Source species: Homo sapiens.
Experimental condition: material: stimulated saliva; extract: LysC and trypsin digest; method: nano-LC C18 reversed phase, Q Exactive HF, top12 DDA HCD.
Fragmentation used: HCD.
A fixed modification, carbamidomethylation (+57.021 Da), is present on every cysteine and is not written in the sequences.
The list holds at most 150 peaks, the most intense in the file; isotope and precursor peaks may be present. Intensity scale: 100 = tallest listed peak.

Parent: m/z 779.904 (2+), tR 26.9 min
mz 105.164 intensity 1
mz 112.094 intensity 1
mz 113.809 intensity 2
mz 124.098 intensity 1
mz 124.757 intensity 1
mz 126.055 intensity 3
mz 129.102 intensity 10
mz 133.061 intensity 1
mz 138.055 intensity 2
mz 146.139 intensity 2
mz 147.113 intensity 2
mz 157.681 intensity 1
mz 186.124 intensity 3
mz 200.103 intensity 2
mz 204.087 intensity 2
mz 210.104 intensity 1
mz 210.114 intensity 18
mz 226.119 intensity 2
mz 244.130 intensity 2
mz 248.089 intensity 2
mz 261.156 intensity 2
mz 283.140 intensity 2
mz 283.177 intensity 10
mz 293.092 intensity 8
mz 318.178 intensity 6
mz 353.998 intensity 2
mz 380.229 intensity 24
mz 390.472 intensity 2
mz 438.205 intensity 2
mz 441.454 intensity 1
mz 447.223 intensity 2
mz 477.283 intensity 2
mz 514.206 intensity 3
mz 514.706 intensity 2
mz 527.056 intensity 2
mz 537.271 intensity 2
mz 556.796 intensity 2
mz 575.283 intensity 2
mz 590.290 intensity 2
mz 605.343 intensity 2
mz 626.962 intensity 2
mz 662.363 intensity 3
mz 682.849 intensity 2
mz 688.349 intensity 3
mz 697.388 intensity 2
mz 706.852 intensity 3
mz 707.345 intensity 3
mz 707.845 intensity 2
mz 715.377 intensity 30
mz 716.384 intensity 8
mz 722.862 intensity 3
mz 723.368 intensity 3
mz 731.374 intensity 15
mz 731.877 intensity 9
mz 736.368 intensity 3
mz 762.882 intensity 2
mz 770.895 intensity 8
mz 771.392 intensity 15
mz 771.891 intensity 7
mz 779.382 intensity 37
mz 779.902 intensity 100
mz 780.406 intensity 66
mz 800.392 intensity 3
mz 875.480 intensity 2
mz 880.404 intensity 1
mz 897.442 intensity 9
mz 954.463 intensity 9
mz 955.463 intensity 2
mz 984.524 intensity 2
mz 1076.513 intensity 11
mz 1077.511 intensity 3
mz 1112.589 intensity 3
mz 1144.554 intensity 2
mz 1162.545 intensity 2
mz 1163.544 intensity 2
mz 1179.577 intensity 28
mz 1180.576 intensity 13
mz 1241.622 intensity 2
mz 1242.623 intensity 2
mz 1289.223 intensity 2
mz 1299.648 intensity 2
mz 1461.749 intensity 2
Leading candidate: PPGKPQGPPQQEGNK
ID confidence: very high
Modified residues: none
Formula: C67H107N21O22
Explained intensity: 69%
Protein match: Basic salivary proline-rich protein 4 (PRB4, P10163)
Taxon: Homo sapiens
Measured neutral mass: 1557.793 Da
Fragment ions: 147.113 is y(1), 261.156 is y(2), 318.178 is y(3), 447.223 is y(4), 575.283 is y(5), 800.392 is y(7), 897.442 is y(8), 954.463 is y(9), 1179.577 is y(11), 590.290 is y(11)²⁺, 682.849 is y(13)²⁺, 1461.749 is y(14), 731.374 is y(14)²⁺, 380.229 is b(4), 477.283 is b(5), 605.343 is b(6), 662.363 is b(7), 984.524 is b(10), 1112.589 is b(11), 556.796 is b(11)²⁺, 1241.622 is b(12), 706.852 is b(14)²⁺, 129.102 is y(1)-H2O, 244.130 is y(2)-NH3, 880.404 is y(8)-NH3, 1162.545 is y(11)-NH3, 722.862 is y(14)-NH3²⁺, 770.895 is precursor-H2O²⁺, 771.392 is precursor-NH3²⁺, 779.902 is precursor²⁺, 186.124 is internal-GK, 226.119 is internal-PQ, 283.140 is internal-PQG, 283.177 is internal-PGK, 723.368 is y(14)-NH3²⁺ M+1, 731.877 is y(14)²⁺ M+1, 771.891 is precursor-NH3²⁺ M+1, 780.406 is precursor²⁺ M+1, 955.463 is y(9) M+1, 1163.544 is y(11)-NH3 M+1, 1180.576 is y(11) M+1, 1242.623 is b(12) M+1